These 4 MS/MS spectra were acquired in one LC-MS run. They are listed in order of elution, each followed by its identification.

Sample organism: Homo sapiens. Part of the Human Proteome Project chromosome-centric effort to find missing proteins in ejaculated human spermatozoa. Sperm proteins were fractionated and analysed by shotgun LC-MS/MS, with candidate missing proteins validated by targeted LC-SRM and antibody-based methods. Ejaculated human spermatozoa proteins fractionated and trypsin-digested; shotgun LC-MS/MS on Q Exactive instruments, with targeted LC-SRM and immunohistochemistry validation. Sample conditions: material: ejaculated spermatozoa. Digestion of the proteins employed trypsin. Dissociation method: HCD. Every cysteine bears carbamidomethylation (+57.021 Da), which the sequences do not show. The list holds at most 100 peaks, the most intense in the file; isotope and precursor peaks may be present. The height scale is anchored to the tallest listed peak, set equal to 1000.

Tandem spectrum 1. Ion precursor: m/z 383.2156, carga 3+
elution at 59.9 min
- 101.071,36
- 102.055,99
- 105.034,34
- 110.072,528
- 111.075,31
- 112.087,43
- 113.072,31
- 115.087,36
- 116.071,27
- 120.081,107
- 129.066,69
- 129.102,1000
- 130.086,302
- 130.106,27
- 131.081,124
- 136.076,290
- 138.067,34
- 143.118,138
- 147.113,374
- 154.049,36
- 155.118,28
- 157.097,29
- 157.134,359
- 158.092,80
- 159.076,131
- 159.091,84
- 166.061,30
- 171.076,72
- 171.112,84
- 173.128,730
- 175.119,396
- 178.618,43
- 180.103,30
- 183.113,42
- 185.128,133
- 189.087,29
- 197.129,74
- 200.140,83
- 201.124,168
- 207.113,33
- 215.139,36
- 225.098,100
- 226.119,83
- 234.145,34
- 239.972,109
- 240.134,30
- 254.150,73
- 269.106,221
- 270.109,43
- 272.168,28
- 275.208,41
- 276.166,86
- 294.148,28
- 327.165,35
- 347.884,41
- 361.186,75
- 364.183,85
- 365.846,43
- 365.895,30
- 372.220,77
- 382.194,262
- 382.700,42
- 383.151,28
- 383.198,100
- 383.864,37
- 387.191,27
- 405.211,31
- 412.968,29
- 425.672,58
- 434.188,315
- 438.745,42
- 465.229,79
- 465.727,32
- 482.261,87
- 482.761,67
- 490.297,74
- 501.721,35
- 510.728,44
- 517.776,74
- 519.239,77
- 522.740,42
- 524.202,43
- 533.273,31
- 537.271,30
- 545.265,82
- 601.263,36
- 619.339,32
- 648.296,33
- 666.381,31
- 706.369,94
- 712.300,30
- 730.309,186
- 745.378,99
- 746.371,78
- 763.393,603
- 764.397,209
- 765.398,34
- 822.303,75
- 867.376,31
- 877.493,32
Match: LASLGSETNKK
Posterior probability: 0.99
From protein: Protein PHTF1 (PHTF1, Q9UMS5)
Fragment matches: 129.102 [y1-H2O]; 763.393 [y7]; 147.113 [y1]; 157.134 [a2]; 130.086 [y1-NH3]; 764.397 [y7 isotope]; 185.128 [b2]; 745.378 [y7-H2O]; 102.055 [imm(E)]; 706.369 [y6]; 482.261 [y9^2]; 746.371 [y7-NH3]; 372.220 [y3-NH3]; 517.776 [y10^2]; 490.297 [y4]; 254.150 [b3-H2O]; 482.761 [y9^2 isotope]; 438.745 [y8^2]; 275.208 [y2]; 765.398 [y7 2nd isotope]; 619.339 [y5]; 130.106 [y1-H2O isotope]

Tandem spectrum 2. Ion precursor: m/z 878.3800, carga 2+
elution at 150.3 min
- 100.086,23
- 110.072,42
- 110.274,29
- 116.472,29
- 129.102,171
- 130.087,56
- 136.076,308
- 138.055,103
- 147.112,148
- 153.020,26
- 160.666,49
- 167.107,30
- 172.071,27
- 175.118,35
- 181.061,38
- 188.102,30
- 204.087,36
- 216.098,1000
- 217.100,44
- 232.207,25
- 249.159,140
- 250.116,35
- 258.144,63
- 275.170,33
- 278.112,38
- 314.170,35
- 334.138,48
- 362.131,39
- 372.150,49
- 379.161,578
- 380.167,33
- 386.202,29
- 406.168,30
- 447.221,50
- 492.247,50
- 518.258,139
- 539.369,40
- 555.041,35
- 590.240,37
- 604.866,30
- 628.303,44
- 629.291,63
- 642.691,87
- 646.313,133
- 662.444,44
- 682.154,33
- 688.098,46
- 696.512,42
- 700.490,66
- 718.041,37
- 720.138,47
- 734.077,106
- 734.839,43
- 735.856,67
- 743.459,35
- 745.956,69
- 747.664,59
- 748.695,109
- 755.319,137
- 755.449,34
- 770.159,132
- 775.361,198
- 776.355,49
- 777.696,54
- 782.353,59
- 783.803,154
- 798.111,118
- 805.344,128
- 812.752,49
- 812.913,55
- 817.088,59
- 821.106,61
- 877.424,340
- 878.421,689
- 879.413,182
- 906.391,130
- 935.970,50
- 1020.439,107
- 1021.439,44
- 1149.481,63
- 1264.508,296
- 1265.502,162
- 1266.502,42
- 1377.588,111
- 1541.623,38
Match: TNYIN[+0.9840]ENMEQNEQK
Posterior probability: 0.99
From protein: Leucine-rich repeat-containing protein 37B (LRRC37B, Q96QE4)
Fragment matches: 216.098 [b2]; 379.161 [b3]; 136.076 [imm(Y)]; 1264.508 [y10]; 775.361 [y6]; 129.102 [y1-H2O]; 1265.502 [y10 isotope]; 147.112 [y1]; 518.258 [y4]; 646.313 [y5]; 906.391 [y7]; 1377.588 [y11]; 1020.439 [y8]; 258.144 [y2-NH3]; 1149.481 [y9]; 629.291 [y5-NH3]; 130.087 [y1-NH3]; 492.247 [b4]; 372.150 [internal EQN]; 628.303 [y5-H2O]; 217.100 [b2 isotope]; 1021.439 [y8 isotope]; 1266.502 [y10 2nd isotope]; 362.131 [b3-NH3]; 278.112 [internal NY]; 590.240 [b5-NH3]; 250.116 [internal NY-CO]; 275.170 [y2]; 380.167 [b3 isotope]; 188.102 [a2]; 386.202 [y3-H2O]

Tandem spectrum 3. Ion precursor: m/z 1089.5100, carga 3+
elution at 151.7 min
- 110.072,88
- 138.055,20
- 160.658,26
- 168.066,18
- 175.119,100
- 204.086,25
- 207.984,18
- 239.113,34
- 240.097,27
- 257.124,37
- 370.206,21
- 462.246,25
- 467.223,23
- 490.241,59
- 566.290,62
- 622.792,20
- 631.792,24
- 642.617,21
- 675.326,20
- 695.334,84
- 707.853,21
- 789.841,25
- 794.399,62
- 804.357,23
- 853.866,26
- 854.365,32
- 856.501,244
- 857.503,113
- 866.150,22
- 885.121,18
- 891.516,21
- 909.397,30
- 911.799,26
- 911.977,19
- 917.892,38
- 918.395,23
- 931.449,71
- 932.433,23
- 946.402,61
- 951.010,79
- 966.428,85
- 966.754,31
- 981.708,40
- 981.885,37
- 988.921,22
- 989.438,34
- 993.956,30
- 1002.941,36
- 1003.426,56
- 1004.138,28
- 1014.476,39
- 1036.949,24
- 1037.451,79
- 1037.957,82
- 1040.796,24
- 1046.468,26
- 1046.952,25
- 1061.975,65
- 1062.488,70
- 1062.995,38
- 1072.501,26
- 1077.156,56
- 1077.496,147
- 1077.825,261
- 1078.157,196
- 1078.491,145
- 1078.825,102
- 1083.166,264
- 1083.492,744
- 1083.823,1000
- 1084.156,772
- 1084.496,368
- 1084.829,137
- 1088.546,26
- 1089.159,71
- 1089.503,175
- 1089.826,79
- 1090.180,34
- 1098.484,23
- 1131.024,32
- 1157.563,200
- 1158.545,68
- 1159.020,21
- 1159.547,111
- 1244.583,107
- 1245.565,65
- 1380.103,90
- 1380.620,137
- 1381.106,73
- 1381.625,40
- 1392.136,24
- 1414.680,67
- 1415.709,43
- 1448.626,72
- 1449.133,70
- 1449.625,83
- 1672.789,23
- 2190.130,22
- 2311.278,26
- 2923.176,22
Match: QQLHGQEQGHHGQEEQGLSPEHVEVYER at M+1
Posterior probability: 0.90
From protein: Protamine-2 (PRM2, P04554)
Fragment matches: 1083.823 [precursor-NH3^3 isotope]; 1084.156 [precursor-NH3^3 2nd isotope]; 1083.492 [precursor-NH3^3]; 1084.496 [precursor-NH3^3 3rd isotope]; 1083.166 [precursor-H2O^3]; 1157.563 [y9]; 1244.583 [y10]; 175.119 [y1]; 1380.103 [y24^2]; 110.072 [imm(H)]; 695.334 [y5]; 1449.625 [y25^2 2nd isotope]; 1448.626 [y25^2]; 1089.159 [precursor^3]; 931.449 [y7]; 1449.133 [y25^2 isotope]; 1414.680 [y12]; 1061.975 [y18^2]; 794.399 [y6]; 566.290 [y4]; 946.402 [b17-NH3^2]; 490.241 [b4-NH3]; 917.892 [b16-NH3^2]; 257.124 [b2]; 1002.941 [b18-NH3^2]; 989.438 [b9-NH3]; 239.113 [b2-H2O]; 854.365 [b15-NH3^2 isotope]; 240.097 [b2-NH3]; 853.866 [b15-NH3^2]; 1046.468 [b19-NH3^2]; 631.792 [b11-H2O^2]; 804.357 [b7-NH3]; 467.223 [y3]; 932.433 [b8-NH3]; 918.395 [b16-NH3^2 isotope]; 370.206 [b3]; 707.853 [y12^2]; 1159.020 [y20^2]; 675.326 [b6-NH3]; 622.792 [y10^2]

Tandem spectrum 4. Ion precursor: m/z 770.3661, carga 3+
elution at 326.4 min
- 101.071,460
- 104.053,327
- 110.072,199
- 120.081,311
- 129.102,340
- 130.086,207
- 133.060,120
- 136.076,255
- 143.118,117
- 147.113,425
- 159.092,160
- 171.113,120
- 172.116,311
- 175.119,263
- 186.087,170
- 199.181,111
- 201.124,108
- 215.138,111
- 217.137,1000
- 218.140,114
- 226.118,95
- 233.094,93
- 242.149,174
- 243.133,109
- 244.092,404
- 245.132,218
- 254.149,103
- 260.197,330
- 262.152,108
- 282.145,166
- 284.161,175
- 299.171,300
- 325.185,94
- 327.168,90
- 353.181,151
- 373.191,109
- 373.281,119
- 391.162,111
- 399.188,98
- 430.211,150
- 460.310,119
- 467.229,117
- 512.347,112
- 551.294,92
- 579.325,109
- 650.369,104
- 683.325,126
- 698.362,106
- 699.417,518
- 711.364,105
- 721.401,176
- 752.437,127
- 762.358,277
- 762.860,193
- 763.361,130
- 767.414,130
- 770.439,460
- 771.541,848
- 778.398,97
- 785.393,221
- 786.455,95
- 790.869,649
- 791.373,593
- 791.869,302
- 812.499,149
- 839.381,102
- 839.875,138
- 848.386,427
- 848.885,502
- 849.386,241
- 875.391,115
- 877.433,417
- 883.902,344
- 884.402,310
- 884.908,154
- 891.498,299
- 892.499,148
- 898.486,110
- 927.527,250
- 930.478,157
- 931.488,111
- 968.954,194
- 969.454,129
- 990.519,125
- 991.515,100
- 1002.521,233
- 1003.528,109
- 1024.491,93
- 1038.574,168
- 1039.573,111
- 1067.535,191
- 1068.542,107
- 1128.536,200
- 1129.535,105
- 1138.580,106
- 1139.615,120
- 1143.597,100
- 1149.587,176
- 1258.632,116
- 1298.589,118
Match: MLQGLAN[+0.9840]GPQCAHYCFSLLK
Posterior probability: 0.99
From protein: Nuclear pore complex protein Nup205 (NUP205, Q92621)
Fragment matches: 217.137 [a2]; 790.869 [y13^2]; 791.373 [y13^2 isotope]; 848.885 [y14^2 isotope]; 101.071 [imm(Q)]; 848.386 [y14^2]; 147.113 [y1]; 244.092 [internal AN[+0.9840]G]; 883.902 [y15^2]; 129.102 [y1-H2O]; 260.197 [y2]; 104.053 [imm(M)]; 120.081 [imm(F)]; 884.402 [y15^2 isotope]; 791.869 [y13^2 2nd isotope]; 299.171 [internal LQG]; 762.358 [y12^2]; 136.076 [imm(Y)]; 849.386 [y14^2 2nd isotope]; 245.132 [b2]; 130.086 [y1-NH3]; 110.072 [imm(H)]; 968.954 [y17^2]; 762.860 [y12^2 isotope]; 1067.535 [y8]; 242.149 [internal GLA]; 930.478 [y7]; 884.908 [y15^2 2nd isotope]; 430.211 [b4]; 839.875 [y14-NH3^2]; 763.361 [y12^2 2nd isotope]; 767.414 [y6]; 969.454 [y17^2 isotope]; 373.281 [y3]; 460.310 [y4]; 1298.589 [y10]; 875.391 [y15-NH3^2]; 218.140 [a2 isotope]; 931.488 [y7 isotope]; 373.191 [b3]; 1068.542 [y8 isotope]; 1138.580 [y9]; 839.381 [y14-H2O^2]